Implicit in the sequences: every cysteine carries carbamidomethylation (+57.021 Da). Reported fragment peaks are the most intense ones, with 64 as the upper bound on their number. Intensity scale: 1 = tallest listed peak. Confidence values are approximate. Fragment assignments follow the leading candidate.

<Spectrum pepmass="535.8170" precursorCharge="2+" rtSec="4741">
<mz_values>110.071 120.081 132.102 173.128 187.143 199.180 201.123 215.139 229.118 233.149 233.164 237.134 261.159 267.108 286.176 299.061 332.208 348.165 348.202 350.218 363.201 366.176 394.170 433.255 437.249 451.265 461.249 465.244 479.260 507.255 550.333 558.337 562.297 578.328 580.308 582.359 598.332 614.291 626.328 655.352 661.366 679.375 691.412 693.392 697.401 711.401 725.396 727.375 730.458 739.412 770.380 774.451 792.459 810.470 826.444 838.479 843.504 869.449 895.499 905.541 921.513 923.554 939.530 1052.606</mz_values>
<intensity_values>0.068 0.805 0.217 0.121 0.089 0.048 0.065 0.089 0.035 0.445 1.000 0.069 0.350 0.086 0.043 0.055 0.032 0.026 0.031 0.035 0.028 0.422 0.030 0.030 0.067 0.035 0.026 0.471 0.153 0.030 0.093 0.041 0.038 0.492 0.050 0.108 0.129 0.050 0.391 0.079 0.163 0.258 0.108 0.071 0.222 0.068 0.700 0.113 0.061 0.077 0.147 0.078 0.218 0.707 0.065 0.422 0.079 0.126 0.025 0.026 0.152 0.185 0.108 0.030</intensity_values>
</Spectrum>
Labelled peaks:
| m/z | ion |
|---|---|
| 110.071 | immonium H |
| 120.081 | immonium F |
| 132.102 | y1 |
| 215.139 | y2-18 |
| 229.118 | int(VE) |
| 233.149 | y2 |
| 233.164 | a2 |
| 237.134 | int(HV) |
| 261.159 | b2 |
| 267.108 | int(EH) |
| 348.165 | int(VEH-18) |
| 350.218 | int(HVL) |
| 363.201 | b6^2+ |
| 366.176 | int(VEH) |
| 451.265 | int(HVLT) |
| 465.244 | int(VEHV) |
| 479.260 | int(LVEH) |
| 582.359 | y5 |
| 626.328 | b5 |
| 693.392 | y6-18 |
| 697.401 | a6 |
| 711.401 | y6 |
| 725.396 | b6 |
| 792.459 | y7-18 |
| 810.470 | y7 |
| 838.479 | b7 |
| 905.541 | y8-18 |
| 921.513 | b8-18 |
| 923.554 | y8 |
| 939.530 | b8 |
Match: FLVEHVLTL
Posterior probability: 99%
Formula: C52H83N11O13; Monoisotopic mass: 1069.6172 Da; Explained intensity: 72%; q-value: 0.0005; Protein: Zinc transporter ZIP6 (SLC39A6, Q13433); Residues: 435-443; Neutral mass: 1069.619 Da; Residues the ladder does not order: none
Probably mixed in: SLVDGYFRL, charge 2, m/z 535.29; its peaks: b2 201.123, y4 598.332, y5 655.352, y6 770.380, y7 869.449

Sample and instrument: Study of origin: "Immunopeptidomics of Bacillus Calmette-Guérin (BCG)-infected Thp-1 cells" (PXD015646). Conditions of this sample: organism: Homo sapiens infected with Mycobacterium bovis BCG; strain: THP-1; material: macrophage-like cells (PMA-differentiated); treatment: infection with BCG-GFP; extract: HLA class I-bound peptides (W6/32 immunoprecipitation); fraction: pooled even HPLC fractions. The spectra come from peptides that were not subjected to protease digestion. Instrument for these spectra: Orbitrap Fusion Lumos.